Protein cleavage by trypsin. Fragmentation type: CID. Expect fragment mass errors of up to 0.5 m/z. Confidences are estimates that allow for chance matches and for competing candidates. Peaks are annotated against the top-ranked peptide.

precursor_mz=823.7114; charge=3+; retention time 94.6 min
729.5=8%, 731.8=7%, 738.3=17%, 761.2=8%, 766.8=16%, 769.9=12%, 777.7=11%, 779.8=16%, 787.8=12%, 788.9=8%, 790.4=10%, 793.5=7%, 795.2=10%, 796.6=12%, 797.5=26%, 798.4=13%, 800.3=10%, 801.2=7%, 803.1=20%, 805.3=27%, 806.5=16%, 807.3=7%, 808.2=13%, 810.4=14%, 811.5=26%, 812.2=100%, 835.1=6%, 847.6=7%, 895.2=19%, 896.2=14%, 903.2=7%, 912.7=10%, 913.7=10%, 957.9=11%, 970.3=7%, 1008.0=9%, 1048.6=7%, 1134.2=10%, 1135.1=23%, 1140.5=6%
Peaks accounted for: 895.2 [y8], 738.3 [b13++], 787.8 [b14++], 729.5 [b13-H2O++], 903.2 [b16++], 1048.6 [y10-NH3], 847.6 [y15++]
Best candidate: (cam)-GSTDNLMDDIERAVDDGVNTFK
Posterior probability: 25%